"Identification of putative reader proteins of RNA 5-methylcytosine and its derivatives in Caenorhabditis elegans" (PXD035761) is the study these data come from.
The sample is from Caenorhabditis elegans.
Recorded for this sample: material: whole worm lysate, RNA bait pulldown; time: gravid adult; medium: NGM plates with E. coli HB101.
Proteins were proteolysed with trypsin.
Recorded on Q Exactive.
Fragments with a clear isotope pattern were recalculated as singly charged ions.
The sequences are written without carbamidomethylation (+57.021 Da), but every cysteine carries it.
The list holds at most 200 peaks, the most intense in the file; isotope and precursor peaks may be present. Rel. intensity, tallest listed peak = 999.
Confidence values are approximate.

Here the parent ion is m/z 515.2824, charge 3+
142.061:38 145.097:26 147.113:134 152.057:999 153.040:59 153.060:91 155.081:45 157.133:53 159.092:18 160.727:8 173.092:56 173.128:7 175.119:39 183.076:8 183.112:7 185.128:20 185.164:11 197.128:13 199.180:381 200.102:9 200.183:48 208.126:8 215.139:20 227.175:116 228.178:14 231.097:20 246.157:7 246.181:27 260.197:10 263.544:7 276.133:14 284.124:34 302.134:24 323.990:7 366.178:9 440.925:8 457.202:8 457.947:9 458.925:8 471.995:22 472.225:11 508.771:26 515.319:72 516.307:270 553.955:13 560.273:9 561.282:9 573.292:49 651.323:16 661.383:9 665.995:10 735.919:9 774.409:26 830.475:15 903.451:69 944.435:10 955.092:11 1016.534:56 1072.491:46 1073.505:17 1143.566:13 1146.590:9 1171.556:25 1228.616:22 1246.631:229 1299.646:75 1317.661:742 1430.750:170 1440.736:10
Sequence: LLATELEDREQVK
Reliability: almost certain
Lower-ranked matches: none close
Elemental formula: C66H114N18O24
Calculated monoisotopic mass: 1542.8253 Da
Mass error: +0.0 ppm
Backbone bonds with an ion: 9 of 12
Species: Caenorhabditis elegans
Precursor neutral mass: 1542.825 Da
Residues the ladder does not order: D8-Q11
Fragment ions:
147.11  y1
246.18  y2
774.41  y6
903.45  y7
1016.53  y8
508.77  y8^2+
573.29  y9^2+
1246.63  y10
1317.66  y11
1430.75  y12
227.18  b2
1228.62  y10-18
1299.65  y11-18
199.18  a2
145.10  int. AT-28
155.08  int. AT-18
157.13  int. LA-28
173.09  int. AT
185.13  int. LA
231.10  int. TE
284.12  int. ATE-18
302.13  int. ATE
200.18  a2 iso1
228.18  b2 iso1